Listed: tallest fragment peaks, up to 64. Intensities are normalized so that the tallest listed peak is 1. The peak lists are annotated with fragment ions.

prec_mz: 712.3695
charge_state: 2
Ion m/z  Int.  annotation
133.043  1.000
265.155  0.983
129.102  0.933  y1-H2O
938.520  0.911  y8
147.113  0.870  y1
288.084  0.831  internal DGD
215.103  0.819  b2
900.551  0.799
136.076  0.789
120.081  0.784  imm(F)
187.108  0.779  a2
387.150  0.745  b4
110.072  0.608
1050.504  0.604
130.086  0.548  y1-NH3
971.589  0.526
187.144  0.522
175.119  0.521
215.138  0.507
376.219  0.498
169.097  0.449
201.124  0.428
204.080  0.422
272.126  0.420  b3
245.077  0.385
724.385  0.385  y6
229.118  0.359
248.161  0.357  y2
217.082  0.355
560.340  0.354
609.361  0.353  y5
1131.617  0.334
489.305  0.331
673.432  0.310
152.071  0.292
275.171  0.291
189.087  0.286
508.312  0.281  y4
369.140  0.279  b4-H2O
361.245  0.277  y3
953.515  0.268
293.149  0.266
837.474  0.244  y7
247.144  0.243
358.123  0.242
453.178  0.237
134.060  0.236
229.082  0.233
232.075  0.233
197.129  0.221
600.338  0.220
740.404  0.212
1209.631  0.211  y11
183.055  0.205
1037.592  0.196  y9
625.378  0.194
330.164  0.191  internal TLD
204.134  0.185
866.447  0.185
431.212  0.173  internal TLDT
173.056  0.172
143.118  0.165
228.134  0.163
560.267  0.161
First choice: VDGDVTLDTFLTK
Probability: 99%
Other possibilities: nothing close
Modifications: none; Precursor error: +0.2 ppm; Matched intensity: 40%; Bond coverage: 11 of 12; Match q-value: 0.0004; From protein: HECT-type E3 ubiquitin transferase (LOC118265741, A0A9R0DQN0); Position in protein: 94-106; Protein's organism: Spodoptera frugiperda; Neutral mass: 1422.724 Da; Order not shown by the fragments: V1-D2

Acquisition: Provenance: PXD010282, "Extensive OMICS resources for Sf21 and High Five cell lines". Species listed for the study: Spodoptera frugiperda and Trichoplusia ni. Recorded for this sample: strain: Sf21; material: cells; extract: tryptic peptides, high pH reversed-phase prefractionated; method: MaxQuant Andromeda peak list, HCD FTMS. enzyme=trypsin. Fragment peaks have been charge-reduced to 1+ wherever their charge could be determined.